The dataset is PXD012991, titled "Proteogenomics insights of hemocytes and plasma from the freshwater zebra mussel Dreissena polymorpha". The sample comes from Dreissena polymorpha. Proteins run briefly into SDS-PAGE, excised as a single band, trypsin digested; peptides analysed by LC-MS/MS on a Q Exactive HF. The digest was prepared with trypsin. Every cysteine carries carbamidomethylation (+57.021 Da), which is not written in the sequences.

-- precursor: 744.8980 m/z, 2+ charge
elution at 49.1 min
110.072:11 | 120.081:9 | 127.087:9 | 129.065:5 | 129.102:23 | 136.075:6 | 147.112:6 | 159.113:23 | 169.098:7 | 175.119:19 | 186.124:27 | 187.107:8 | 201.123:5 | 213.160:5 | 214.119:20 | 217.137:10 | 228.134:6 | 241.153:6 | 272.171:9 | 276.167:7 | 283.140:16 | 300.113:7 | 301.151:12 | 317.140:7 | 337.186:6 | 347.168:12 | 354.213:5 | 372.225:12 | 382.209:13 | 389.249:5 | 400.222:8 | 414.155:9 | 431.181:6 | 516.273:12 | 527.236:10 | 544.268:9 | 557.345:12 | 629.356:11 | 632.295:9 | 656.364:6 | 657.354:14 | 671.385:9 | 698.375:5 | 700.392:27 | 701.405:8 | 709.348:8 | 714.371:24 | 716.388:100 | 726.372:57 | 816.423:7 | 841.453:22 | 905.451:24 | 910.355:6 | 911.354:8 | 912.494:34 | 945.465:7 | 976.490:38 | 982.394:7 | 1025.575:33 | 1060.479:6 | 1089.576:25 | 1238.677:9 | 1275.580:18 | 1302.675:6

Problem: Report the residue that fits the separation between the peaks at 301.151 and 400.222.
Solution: The peaks are 99.071 apart, matching valine (V) with residue mass 99.068.

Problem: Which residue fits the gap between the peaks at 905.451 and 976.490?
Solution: Difference 71.039, in line with alanine (A) (residue mass 71.037).

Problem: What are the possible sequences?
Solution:
  SVGGVIASM(ox)NPALTR: very strong, 99%

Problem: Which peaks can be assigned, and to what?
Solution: a2 159.113, b2-H2O 169.098, y1 175.119, b2 187.107, int(VGG) 214.119, y2 276.167, b4-H2O 283.140, b4 301.151, y3-NH3 372.225, b5-H2O 382.209, y3 389.249, b5 400.222, y5 557.345, b8 671.385, y8-CH4SO 841.453, y8 905.451, y9-CH4SO 912.494, y9 976.490, y10-CH4SO 1025.575, y10 1089.576, y13 1302.675